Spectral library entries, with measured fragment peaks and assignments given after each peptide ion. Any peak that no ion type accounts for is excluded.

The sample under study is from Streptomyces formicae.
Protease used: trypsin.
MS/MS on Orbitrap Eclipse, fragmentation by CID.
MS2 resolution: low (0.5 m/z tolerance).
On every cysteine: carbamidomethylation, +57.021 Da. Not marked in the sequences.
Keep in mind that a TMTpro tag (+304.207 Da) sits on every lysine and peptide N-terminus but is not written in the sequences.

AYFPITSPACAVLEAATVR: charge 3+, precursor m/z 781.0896
	375.2 = 64 y3
	446.3 = 53 y4
	499.4 = 33 y5-H2O or b6++
	517.3 = 49 y5
	629.7 = 47 y12++
	646.4 = 65 y6
	672.9 = 33 y13++
	686.4 = 84 b3
	723.5 = 43 y14++
	742.4 = 39 b11++ or y7-NH3
	759.4 = 60 y7
	791.9 = 58 b12++
	848.4 = 68 b13++
	858.5 = 32 y8
	896.6 = 76 b5
	913.0 = 55 b14++
	929.5 = 35 y9
	948.5 = 100 b15++
	997.5 = 41 b6
	1034.5 = 38 b17++
	1084.1 = 33 b18++
	1084.6 = 100 b7
	1257.6 = 57 y12
Estimated confidence: secure

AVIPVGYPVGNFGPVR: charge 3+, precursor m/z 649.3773
	371.3 = 16 y3
	428.3 = 15 y4
	471.8 = 91 y9++
	553.3 = 18 y10++
	581.8 = 13 y11++
	588.5 = 82 b3
	589.4 = 38 b3 iso1
	600.7 = 70 b9++
	620.4 = 21 b10-H2O++
	631.4 = 13 y12++
	679.9 = 20 y13++
	736.4 = 23 y14++
	746.4 = 22 y7
	784.6 = 23 b5
	841.6 = 60 b6
	842.6 = 39 b6 iso1
	942.6 = 100 y9
	1004.6 = 80 b7
	1005.7 = 50 b7 iso1
Estimated confidence: secure